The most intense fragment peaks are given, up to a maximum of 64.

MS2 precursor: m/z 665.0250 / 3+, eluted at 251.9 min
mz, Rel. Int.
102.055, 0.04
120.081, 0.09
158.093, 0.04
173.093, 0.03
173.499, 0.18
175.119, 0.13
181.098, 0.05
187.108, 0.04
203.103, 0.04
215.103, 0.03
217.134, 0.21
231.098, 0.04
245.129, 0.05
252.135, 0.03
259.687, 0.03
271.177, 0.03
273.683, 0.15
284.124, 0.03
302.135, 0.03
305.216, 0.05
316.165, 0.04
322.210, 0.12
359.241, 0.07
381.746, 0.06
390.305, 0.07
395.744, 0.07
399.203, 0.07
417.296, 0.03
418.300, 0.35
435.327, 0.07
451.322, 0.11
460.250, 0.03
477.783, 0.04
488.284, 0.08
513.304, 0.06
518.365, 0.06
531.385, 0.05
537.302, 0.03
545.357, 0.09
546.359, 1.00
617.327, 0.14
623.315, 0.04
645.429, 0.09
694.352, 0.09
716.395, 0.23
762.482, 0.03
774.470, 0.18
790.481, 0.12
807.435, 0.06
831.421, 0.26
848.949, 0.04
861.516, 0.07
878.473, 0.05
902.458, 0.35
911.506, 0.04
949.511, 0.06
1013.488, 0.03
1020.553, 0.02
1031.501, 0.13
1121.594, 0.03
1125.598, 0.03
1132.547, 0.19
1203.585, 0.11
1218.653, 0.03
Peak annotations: 102.055 -> immonium E; 120.081 -> immonium F; 158.093 -> y1-NH3; 173.093 -> internal-AT; 175.119 -> y1; 187.108 -> internal-DV-CO; 203.103 -> internal-TE-CO; 215.103 -> internal-DV; 217.134 -> internal-PF-CO; 231.098 -> internal-TE; 245.129 -> internal-PF; 271.177 -> y2-NH3; 284.124 -> internal-ATE-H2O; 302.135 -> internal-ATE; 305.216 -> tag ion; 316.165 -> internal-PFA; 359.241 -> y3; 390.305 -> a1; 418.300 -> b1; 488.284 -> y4; 518.365 -> a2; 546.359 -> b2; 617.327 -> y5; 716.395 -> y6; 762.482 -> a4; 790.481 -> b4; 831.421 -> y7; 861.516 -> b5; 902.458 -> y8; 1013.488 -> y9-H2O; 1031.501 -> y9; 1132.547 -> y10; 1203.585 -> y11
Assignment: [TMTpro]-LQPFATEADVEEALR
Posterior probability: 0.99
Mods: a TMTpro tag on the N-terminus
Molecular formula: C82[13C]7H142N20[15N]2O29
Precursor mass error: +2.2 ppm
Explained intensity: 68%
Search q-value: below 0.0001
From protein: DNA replication licensing factor MCM5 (Mcm5, P49718)
Residues: 628-642
Neutral mass: 1992.053 Da
Looks chimeric with: [TMTpro]-IINEPTAAAIAYGLDR (3+, m/z 664.71): 460.250 -> y4; 531.385 -> b2; 623.315 -> y5; 645.429 -> b3; 694.352 -> y6; 774.470 -> b4; 807.435 -> y7; 878.473 -> y8; 949.511 -> y9; 1020.553 -> y10; 1121.594 -> y11; 1218.653 -> y12

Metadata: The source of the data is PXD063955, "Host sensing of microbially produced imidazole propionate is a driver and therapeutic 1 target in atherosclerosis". Sample from Mus musculus. The digest was prepared with trypsin. Spectra were recorded on Orbitrap Fusion using HCD fragmentation.